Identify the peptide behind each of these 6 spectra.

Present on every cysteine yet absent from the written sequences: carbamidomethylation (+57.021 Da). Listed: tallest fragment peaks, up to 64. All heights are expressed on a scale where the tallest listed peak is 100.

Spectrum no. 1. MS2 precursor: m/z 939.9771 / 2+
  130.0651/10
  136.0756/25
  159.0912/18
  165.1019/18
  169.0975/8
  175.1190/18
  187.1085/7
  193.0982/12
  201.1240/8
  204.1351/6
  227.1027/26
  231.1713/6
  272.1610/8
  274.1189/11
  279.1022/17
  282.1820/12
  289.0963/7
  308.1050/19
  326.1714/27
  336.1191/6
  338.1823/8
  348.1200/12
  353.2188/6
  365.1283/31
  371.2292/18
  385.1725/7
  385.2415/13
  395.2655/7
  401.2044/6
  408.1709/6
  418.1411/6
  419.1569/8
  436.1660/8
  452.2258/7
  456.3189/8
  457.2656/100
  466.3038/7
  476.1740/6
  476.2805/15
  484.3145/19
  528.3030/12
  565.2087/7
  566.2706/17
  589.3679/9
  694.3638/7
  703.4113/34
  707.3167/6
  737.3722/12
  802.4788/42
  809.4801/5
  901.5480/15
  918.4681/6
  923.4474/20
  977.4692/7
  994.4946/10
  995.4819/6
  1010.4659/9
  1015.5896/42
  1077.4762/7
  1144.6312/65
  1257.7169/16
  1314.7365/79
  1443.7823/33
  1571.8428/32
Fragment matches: y1 +R (175.12), y4 +STL (476.28), y5 +L (589.37), y6 +N (703.41), y7 +V (802.48), y8 +V (901.55), y9 +N (1015.59), y10 +E (1144.63), y11 +L (1257.72), y12 +G (1314.74), y13 +E (1443.78), y15 +GA (1571.84), b2 +FC (308.11), b3 +G (365.13), b4 +A (436.17), b5 +E (565.21), b10 (1077.48), a4 (408.17), internal-LS (201.12), internal-CGA (289.10), internal-CGAE (418.14)
Match: FCGAEGLENVVNLSTLR (prob. 99%)

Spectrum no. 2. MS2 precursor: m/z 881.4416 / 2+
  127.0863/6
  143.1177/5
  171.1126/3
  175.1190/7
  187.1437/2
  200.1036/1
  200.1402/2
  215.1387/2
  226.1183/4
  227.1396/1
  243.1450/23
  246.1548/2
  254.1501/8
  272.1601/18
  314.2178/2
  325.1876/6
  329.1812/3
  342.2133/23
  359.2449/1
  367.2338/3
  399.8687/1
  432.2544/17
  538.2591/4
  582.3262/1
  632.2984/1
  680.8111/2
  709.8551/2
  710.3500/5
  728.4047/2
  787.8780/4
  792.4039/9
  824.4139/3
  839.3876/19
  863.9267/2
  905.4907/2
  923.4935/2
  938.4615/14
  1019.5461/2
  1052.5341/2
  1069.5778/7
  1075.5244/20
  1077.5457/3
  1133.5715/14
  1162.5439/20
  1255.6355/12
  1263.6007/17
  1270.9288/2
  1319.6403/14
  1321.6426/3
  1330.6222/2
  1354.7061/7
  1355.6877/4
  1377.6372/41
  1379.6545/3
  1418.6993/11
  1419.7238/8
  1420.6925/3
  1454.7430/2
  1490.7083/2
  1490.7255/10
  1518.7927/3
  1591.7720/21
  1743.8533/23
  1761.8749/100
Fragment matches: y1 +R (175.12), y4 +SAV (432.25), y6 +YD (710.35), y7 +E (839.39), y8 +V (938.46), y9 +H (1075.52), y9++ (538.26), y10 +S (1162.54), y11 +T (1263.60), y11++ (632.30), y12 +N (1377.64), y13 +I (1490.73), y14 +T (1591.77), b2 +GI (171.11), b3 +T (272.16), b8 (824.41), b9 +V (923.49), b10 +E (1052.53), b12 +YD (1330.62), y12-NH3++ (680.81), y14-NH3++ (787.88), b3-H2O (254.15), b4-H2O (367.23), b6-H2O (582.33), b9-H2O (905.49), a2 (143.12), precursor (1761.87), internal-IT-CO (187.14), internal-IT (215.14), internal-TIN (329.18)
Match: GITINTSHVEYDSAVR (prob. 99%)

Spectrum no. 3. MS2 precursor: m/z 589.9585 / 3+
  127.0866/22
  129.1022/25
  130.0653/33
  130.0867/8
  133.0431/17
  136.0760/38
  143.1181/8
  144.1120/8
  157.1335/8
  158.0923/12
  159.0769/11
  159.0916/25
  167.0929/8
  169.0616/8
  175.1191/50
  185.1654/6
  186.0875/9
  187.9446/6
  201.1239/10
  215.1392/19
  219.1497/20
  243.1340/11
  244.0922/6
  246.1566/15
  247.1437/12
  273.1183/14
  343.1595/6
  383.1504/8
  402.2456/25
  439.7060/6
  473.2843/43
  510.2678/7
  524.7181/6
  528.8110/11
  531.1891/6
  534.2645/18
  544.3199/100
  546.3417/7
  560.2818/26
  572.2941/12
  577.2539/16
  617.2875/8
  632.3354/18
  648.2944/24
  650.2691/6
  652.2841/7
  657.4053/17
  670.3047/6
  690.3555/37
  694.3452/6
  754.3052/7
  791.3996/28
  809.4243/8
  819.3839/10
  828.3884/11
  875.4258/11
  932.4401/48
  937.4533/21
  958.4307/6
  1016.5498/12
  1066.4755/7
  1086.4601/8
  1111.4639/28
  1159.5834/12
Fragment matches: y1 +R (175.12), y4 +GGL (402.25), y5 +A (473.28), y6 +A (544.32), y7 +L (657.41), y11 (1016.55), b10 (1111.46), b12++ +LA (648.29), y1-NH3 (158.09), y13-H2O++ (632.34), y16-NH3++ (819.38), a2 (201.12), internal-AGG (186.09), internal-SNA (273.12)
Match: IDEEQHSSNALAAGGLR (prob. 90%)

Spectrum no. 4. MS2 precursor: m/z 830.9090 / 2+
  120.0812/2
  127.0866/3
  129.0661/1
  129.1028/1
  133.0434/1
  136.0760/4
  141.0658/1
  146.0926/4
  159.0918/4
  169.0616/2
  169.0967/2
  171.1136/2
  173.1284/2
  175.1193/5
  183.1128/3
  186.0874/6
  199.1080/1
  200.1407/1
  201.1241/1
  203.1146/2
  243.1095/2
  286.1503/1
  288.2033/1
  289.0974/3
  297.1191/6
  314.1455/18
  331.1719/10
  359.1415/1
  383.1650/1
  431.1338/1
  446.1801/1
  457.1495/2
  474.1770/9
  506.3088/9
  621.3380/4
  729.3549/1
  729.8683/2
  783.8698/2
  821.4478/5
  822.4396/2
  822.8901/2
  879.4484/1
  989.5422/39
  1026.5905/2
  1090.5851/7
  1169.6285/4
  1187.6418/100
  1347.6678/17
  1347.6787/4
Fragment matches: y1 +R (175.12), y2 +I (288.20), y4 +AF (506.31), y5 +D (621.34), y7 +SI (821.45), y9 +PA (989.54), y10 +T (1090.59), y11 +P (1187.64), y12 +C (1347.67), b2 +AN (186.09), b3 +Q (314.15), b4 +C (474.18), y11-H2O (1169.63), b2-NH3 (169.06), b3-NH3 (297.12), b4-NH3 (457.15), a3 (286.15), a4 (446.18), internal-PA (169.10), internal-PT-CO (171.11), internal-SI-CO (173.13), internal-SI-H2O (183.11), internal-PT (199.11), internal-SI (201.12), internal-NQ (243.11), internal-QC (289.10), internal-CPT (359.14), imm(F) (120.08), imm(C(cam)) (133.04)
Match: ANQCPTPASIDAFIR (prob. 99%)

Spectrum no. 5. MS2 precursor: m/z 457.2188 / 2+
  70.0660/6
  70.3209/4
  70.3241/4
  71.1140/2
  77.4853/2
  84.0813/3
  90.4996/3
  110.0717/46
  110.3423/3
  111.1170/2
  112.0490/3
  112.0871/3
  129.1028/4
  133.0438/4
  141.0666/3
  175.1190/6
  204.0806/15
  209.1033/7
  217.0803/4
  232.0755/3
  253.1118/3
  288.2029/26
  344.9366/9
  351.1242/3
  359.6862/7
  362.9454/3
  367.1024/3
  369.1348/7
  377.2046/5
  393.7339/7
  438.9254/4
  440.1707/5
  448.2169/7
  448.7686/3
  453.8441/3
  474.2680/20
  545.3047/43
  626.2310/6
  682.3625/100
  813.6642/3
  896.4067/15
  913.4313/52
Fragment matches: y1 +R (175.12), y2 +L (288.20), y4 +GE (474.27), y5 +A (545.30), y6 +H (682.36), y7++ +A (377.20), b2 +CA (232.08), b3 +H (369.13), b4 +A (440.17), b6 +GE (626.23), b3-H2O (351.12), a1 (133.04), a2 (204.08), precursor-H2O++ (448.22), precursor (913.43), internal-AH (209.10), imm(H) (110.07), imm(R-NH3) (112.09)
Match: CAHAGELR (prob. 99%)

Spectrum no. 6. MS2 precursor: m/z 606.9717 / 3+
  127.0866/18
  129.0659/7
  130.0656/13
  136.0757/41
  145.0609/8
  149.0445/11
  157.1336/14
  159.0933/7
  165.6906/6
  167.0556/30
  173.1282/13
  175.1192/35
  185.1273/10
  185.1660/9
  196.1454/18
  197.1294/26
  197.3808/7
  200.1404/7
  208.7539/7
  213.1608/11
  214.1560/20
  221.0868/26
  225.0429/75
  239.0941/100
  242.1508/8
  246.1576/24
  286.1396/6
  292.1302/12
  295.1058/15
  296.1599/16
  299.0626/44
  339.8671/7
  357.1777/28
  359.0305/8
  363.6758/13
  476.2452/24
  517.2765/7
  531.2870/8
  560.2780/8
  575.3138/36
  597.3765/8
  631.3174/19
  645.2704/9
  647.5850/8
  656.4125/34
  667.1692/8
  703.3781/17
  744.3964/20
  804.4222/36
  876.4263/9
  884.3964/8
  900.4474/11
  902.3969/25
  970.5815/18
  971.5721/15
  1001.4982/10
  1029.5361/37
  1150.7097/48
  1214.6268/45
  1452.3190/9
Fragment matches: y1 +R (175.12), y2 +A (246.16), y4 +TE (476.25), y5 +V (575.31), y6 +Q (703.38), y7 +T (804.42), b3 +GYA (292.13), b6 +SHE (645.27), b9 +ASV (902.40), b9-H2O (884.40), imm(Y) (136.08)
Match: GYASHEASVLTQVTEAR (prob. 99%)

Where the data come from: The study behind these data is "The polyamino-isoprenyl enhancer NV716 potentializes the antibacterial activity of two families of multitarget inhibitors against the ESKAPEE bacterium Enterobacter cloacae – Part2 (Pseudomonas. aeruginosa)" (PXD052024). The sample is from Pseudomonas aeruginosa BWHPSA046. Target proteins of the cyclophostin/cyclipostin analog inhibitor probe CyC32yne were captured from a total lysate of Pseudomonas aeruginosa PAO1 by click-chemistry activity-based protein profiling. Probe-treated lysate was compared with a DMSO control lysate by label-free proteomics. Peptides were generated by digestion with trypsin. Acquisition was done on Q Exactive Plus. These are deconvoluted peaks, so an ion of higher charge, the precursor included, can appear at its 1+ m/z.